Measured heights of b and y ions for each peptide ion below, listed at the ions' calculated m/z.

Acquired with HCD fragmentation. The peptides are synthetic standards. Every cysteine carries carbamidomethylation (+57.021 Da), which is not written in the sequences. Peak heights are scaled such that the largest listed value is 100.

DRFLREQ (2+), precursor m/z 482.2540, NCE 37
147.076 (27.0)[y1]  272.135 (23.0)[b2]  344.698 (35.0)[b5²⁺]  346.690 (10.0)[y5²⁺]  409.219 (31.0)[b6²⁺]  419.204 (19.0)[b3]
424.741 (100.0)[y6²⁺]  432.220 (24.0)[y3]  532.288 (34.0)[b4]  545.304 (47.0)[y4]  692.373 (78.0)[y5]

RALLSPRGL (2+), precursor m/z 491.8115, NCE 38
132.102 (17.0)[y1]  189.123 (24.0)[y2]  228.146 (7.0)[b2]  341.230 (14.0)[b3]  345.224 (3.0)[y3]  397.753 (40.0)[b7²⁺]
426.264 (15.0)[b8²⁺]  442.277 (21.0)[y4]  454.314 (36.0)[b4]  529.309 (37.0)[y5]  541.346 (100.0)[b5]  638.398 (15.0)[b6]
642.393 (49.0)[y6]  755.477 (54.0)[y7]  826.515 (62.0)[y8]

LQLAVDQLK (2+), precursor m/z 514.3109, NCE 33
147.113 (5.0)[y1]  242.150 (71.0)[b2]  260.197 (10.0)[y2]  355.234 (8.0)[b3]  388.255 (13.0)[y3]  503.282 (27.0)[y4]
602.351 (26.0)[y5]  640.366 (8.0)[b6]  673.388 (54.0)[y6]  786.472 (100.0)[y7]  914.531 (5.0)[y8]

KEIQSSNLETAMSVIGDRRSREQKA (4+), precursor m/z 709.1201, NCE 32
218.150 (12.5)[y2]  240.133 (75.0)[y6³⁺]  258.145 (25.0)[b2]  344.200 (100.0)[y8³⁺]  371.229 (31.2)[b3]  394.201 (12.5)[b7²⁺]
450.743 (18.8)[b8²⁺]  499.287 (18.8)[b4]  515.797 (75.0)[y8²⁺]  544.958 (18.8)[y14³⁺]  565.788 (12.5)[b10²⁺]  568.637 (18.8)[y15³⁺]
586.320 (31.2)[b5]  601.821 (6.2)[y10²⁺]  602.320 (68.8)[y16³⁺]  645.334 (31.2)[y17³⁺]  658.363 (12.5)[y11²⁺]  673.352 (12.5)[b6]
683.029 (18.8)[y18³⁺]  707.897 (12.5)[y12²⁺]  721.043 (6.2)[y19³⁺]  750.054 (25.0)[y20³⁺]  751.413 (43.7)[y13²⁺]  779.064 (68.8)[y21³⁺]
787.394 (81.2)[b7]  816.419 (62.5)[b15²⁺]  816.934 (37.5)[y14²⁺]  821.750 (62.5)[y22³⁺]  852.452 (31.2)[y15²⁺]  859.445 (81.2)[y23³⁺]
900.479 (37.5)[b8]  902.459 (62.5)[y24³⁺]  902.976 (56.2)[y16²⁺]  967.497 (31.2)[y17²⁺]  1029.521 (25.0)[b9]  1124.577 (6.2)[y20²⁺]
1168.093 (18.8)[y21²⁺]

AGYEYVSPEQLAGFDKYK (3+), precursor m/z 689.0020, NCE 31
129.066 (7.0)[b2]  147.113 (12.0)[y1]  292.129 (31.0)[b3]  310.176 (17.0)[y2]  379.198 (2.0)[y6²⁺]  414.716 (3.0)[y7²⁺]
421.172 (18.0)[b4]  438.271 (18.0)[y3]  535.287 (4.0)[y9²⁺]  553.298 (9.0)[y4]  584.235 (9.0)[b5]  599.809 (5.0)[y10²⁺]
648.335 (100.0)[y11²⁺]  691.851 (100.0)[y12²⁺]  700.366 (7.0)[y5]  741.385 (29.0)[y13²⁺]  757.388 (45.0)[y6]  770.336 (2.0)[b7]
822.917 (33.0)[y14²⁺]  828.425 (49.0)[y7]  878.415 (13.0)[b16²⁺]  887.438 (18.0)[y15²⁺]  941.509 (25.0)[y8]  968.970 (3.0)[y16²⁺]
996.431 (2.0)[b9]  997.481 (3.0)[y17²⁺]  1069.568 (13.0)[y9]  1124.490 (2.0)[b10]  1198.610 (9.0)[y10]  1237.573 (2.0)[b11]
1295.663 (34.0)[y11]  1382.695 (24.0)[y12]  1481.763 (3.0)[y13]

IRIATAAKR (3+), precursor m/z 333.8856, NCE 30
152.111 (1.0)[y2²⁺]  175.119 (63.0)[y1]  187.629 (14.0)[y3²⁺]  192.142 (2.0)[b3²⁺]  223.148 (18.0)[y4²⁺]  227.660 (2.0)[b4²⁺]
270.192 (45.0)[b2]  273.672 (9.0)[y5²⁺]  278.184 (3.0)[b5²⁺]  303.214 (45.0)[y2]  309.190 (2.0)[y6²⁺]  374.251 (100.0)[y3]
383.277 (37.0)[b3]  443.783 (17.0)[y8²⁺]  445.288 (82.0)[y4]  454.314 (60.0)[b4]  546.336 (29.0)[y5]  555.361 (28.0)[b5]
617.373 (4.0)[y6]  626.398 (12.0)[b6]

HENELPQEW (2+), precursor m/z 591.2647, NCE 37
205.097 (42.0)[y1]  267.109 (47.0)[b2]  334.140 (3.0)[y2]  381.152 (15.0)[b3]  462.198 (2.0)[y3]  510.194 (91.0)[b4]
559.251 (9.0)[y4]  623.278 (100.0)[b5]  720.331 (4.0)[b6]  848.390 (13.0)[b7]  977.432 (6.0)[b8]

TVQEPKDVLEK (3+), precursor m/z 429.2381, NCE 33
147.113 (62.9)[y1]  201.123 (32.0)[b2]  276.155 (33.0)[y2]  329.182 (6.2)[b3]  342.190 (2.1)[b6²⁺]  366.219 (3.1)[y6²⁺]
389.239 (35.1)[y3]  414.745 (79.4)[y7²⁺]  458.225 (2.1)[b4]  479.266 (1.0)[y8²⁺]  488.308 (28.9)[y4]  543.295 (14.4)[y9²⁺]
592.830 (15.5)[y10²⁺]  603.335 (39.2)[y5]  683.372 (11.3)[b6]  731.430 (21.7)[y6]  798.399 (2.1)[b7]  828.483 (100.0)[y7]
897.468 (2.1)[b8]  957.525 (12.4)[y8]

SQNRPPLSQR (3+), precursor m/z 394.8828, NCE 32
175.119 (27.0)[y1]  216.098 (17.0)[b2]  243.625 (4.0)[b4²⁺]  292.151 (6.0)[b5²⁺]  300.677 (3.0)[y5²⁺]  303.178 (4.0)[y2]
340.677 (2.0)[b6²⁺]  349.203 (15.0)[y6²⁺]  390.210 (41.0)[y3]  427.254 (10.0)[y7²⁺]  484.275 (100.0)[y8²⁺]  486.242 (13.0)[b4]
503.294 (14.0)[y4]  548.305 (19.0)[y9²⁺]  600.346 (22.0)[y5]  697.399 (45.0)[y6]  793.432 (3.0)[b7]

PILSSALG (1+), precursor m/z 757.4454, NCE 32
189.123 (5.0)[y2]  211.144 (100.0)[b2]  260.160 (2.0)[y3]  324.228 (59.0)[b3]  347.193 (2.0)[y4]  411.260 (33.0)[b4]
434.225 (3.0)[y5]  498.292 (13.0)[b5]  547.309 (4.0)[y6]  569.329 (42.0)[b6]  682.413 (13.0)[b7]

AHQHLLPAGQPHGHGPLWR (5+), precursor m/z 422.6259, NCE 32
169.085 (1.0)[b3²⁺]  175.119 (36.0)[y1]  209.103 (26.0)[b2]  237.614 (17.0)[b4²⁺]  286.171 (13.0)[y4²⁺]  294.156 (40.0)[b5²⁺]
314.682 (3.0)[y5²⁺]  337.162 (40.0)[b3]  350.698 (27.0)[b6²⁺]  352.854 (4.0)[y9³⁺]  361.198 (40.0)[y2]  383.211 (12.0)[y6²⁺]
399.224 (9.0)[b7²⁺]  411.722 (9.0)[y7²⁺]  434.743 (7.0)[b8²⁺]  470.578 (27.0)[y13³⁺]  474.221 (100.0)[b4]  474.282 (31.0)[y3]
480.252 (40.0)[y8²⁺]  528.778 (66.0)[y9²⁺]  571.335 (29.0)[y4]  587.305 (50.0)[b5]  621.318 (29.0)[y11²⁺]  628.357 (66.0)[y5]
656.837 (69.0)[y12²⁺]  700.389 (25.0)[b6]  705.363 (13.0)[y13²⁺]  765.415 (30.0)[y6]  822.437 (68.0)[y7]  959.496 (17.0)[y8]
1056.549 (24.0)[y9]

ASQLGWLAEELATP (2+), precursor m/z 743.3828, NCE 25
116.071 (100.0)[y1]  217.118 (45.0)[y2]  287.135 (19.0)[b3]  400.219 (19.0)[b4]  457.241 (8.0)[b5]  643.320 (23.0)[b6]
756.404 (13.0)[b7]  827.441 (11.0)[b8]  956.484 (7.0)[b9]  1085.526 (26.0)[b10]  1086.547 (10.0)[y10]  1198.610 (14.0)[b11]
1269.647 (16.0)[b12]  1370.695 (18.0)[b13]

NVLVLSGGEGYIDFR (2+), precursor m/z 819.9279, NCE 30
175.119 (4.0)[y1]  214.119 (65.0)[b2]  322.187 (50.0)[y2]  327.203 (100.0)[b3]  426.271 (45.0)[b4]  437.214 (9.0)[y3]
539.355 (9.0)[b5]  550.298 (5.0)[y4]  607.296 (3.0)[y11²⁺]  626.387 (4.0)[b6]  713.362 (4.0)[y5]  770.383 (20.0)[y6]
899.426 (6.0)[y7]  956.447 (19.0)[y8]  1013.469 (59.0)[y9]  1100.501 (93.0)[y10]  1213.585 (88.0)[y11]  1312.653 (39.0)[y12]
1425.737 (14.0)[y13]

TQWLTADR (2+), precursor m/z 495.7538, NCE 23
175.119 (2.0)[y1]  230.114 (61.0)[b2]  361.183 (4.0)[y3]  381.201 (3.0)[y6²⁺]  416.193 (12.0)[b3]  445.230 (3.0)[y7²⁺]
462.231 (20.0)[y4]  529.277 (3.0)[b4]  575.315 (25.0)[y5]  761.394 (100.0)[y6]